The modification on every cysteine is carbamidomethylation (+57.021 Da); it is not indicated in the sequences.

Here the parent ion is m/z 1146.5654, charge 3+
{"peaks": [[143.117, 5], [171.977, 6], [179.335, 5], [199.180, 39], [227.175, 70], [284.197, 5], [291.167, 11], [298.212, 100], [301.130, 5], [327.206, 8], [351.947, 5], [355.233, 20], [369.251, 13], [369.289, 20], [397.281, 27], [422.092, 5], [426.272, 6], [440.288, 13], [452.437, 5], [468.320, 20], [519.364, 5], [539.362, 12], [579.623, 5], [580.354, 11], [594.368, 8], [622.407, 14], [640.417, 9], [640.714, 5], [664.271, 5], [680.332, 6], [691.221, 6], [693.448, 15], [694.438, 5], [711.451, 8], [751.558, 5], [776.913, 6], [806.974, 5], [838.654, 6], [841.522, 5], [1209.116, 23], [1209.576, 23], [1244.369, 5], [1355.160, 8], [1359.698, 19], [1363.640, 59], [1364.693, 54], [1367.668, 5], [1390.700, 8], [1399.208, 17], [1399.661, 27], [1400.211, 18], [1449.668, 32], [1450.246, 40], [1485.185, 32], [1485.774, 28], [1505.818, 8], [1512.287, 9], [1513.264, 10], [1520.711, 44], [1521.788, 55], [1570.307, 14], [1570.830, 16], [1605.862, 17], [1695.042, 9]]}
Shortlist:
1. LLAVAATAPPDAPNREEVFDERAANFENHSGK selected as M+1 (0.90)
Cleavages seen: 8 of 31 | From protein: Vinculin (VCL, P18206) | Residues: 608-639 | Taxon: Homo sapiens
Peak assignments: 199.18 = a2, 227.18 = b2, 284.20 = internal LAV, 291.17 = y3, 298.21 = b3, 355.23 = internal LAVA, 369.29 = a4, 397.28 = b4, 468.32 = b5, 539.36 = b6, 680.33 = y12++, 711.45 = b8, 1209.12 = b23-NH3++, 1363.64 = y24++, 1449.67 = y26++, 1485.19 = y27++, 1520.71 = y28++, 1570.83 = b16-NH3

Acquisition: Sample source (organism): Homo sapiens. The peptides come from proteins digested with trypsin. Dissociation method: HCD.